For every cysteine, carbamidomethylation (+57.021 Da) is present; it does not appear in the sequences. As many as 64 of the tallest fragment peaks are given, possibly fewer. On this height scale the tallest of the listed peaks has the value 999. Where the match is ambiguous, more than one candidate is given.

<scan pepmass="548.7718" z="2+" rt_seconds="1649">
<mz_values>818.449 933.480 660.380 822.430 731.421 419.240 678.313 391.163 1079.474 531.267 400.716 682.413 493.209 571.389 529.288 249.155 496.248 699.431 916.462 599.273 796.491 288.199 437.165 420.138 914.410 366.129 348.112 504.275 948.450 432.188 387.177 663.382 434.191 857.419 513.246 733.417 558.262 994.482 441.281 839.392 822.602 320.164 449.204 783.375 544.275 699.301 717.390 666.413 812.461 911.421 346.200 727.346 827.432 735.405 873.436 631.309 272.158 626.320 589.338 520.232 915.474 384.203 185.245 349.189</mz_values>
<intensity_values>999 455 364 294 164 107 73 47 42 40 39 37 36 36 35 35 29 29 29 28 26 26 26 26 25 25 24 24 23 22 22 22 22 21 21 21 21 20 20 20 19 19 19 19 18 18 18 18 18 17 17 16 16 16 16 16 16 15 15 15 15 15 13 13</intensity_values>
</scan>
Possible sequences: {"YDSALQMLR": 0.99}
Calculated monoisotopic mass: 1095.5383 Da
Intensity explained: 62%
Source protein: AB hydrolase-1 domain-containing protein (PDIGIT_LOCUS6891, A0A9W4UCT0)
Location: 218-226
Species: Periconia digitata
Fragment assignments:
818.449: y7
933.480: y8
660.380: y5
731.421: y6
419.240: y3
678.313: b6
529.288: y4-H2O
916.462: y8-NH3
288.199: y2
437.165: b4
366.129: b3
272.158: internal SAL
915.474: y8-H2O

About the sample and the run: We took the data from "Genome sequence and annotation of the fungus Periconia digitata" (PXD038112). The material is from Periconia digitata. enzyme=trypsin. Spectrometer: timsTOF Pro.